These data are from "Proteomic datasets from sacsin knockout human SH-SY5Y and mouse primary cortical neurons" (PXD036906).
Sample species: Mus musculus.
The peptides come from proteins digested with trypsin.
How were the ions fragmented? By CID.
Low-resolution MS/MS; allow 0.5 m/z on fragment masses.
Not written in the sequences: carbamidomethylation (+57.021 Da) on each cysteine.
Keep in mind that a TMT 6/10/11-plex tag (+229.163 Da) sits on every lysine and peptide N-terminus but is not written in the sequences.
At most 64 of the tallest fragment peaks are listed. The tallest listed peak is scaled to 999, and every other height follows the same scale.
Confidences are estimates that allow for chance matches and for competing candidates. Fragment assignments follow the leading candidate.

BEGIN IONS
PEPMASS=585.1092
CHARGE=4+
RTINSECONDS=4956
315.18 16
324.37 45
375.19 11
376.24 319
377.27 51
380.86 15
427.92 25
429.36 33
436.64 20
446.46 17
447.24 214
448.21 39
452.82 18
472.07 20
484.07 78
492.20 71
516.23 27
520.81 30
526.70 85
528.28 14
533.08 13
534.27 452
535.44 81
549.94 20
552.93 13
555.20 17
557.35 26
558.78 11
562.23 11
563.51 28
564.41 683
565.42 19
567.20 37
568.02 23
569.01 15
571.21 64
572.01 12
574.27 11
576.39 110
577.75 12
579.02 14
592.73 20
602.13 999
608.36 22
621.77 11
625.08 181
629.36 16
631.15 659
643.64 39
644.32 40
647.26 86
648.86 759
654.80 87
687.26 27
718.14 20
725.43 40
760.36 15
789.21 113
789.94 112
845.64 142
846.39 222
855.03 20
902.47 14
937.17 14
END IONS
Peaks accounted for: 534.27: y3, 376.24: y1, 846.39: b11++, 447.24: y2, 789.21: b10++, 647.26: y4, 526.70: y7++, 535.44: y3 iso1, 725.43: b9++, 448.21: y2 iso1, 516.23: y3-H2O, 608.36: b7++
ID: FIGKPDVAYQLISAK, 0.99
Mods: only the fixed ones
Molecular formula: C102[13C]12H184N21[15N]3O27
Precursor error: +0.0 ppm
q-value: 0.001
Protein match: Synaptosomal-associated protein 47 (Snap47, Q8R570)
Taxon: Mus musculus
Measured neutral mass: 2336.408 Da
Residues the ladder does not order: F1-V7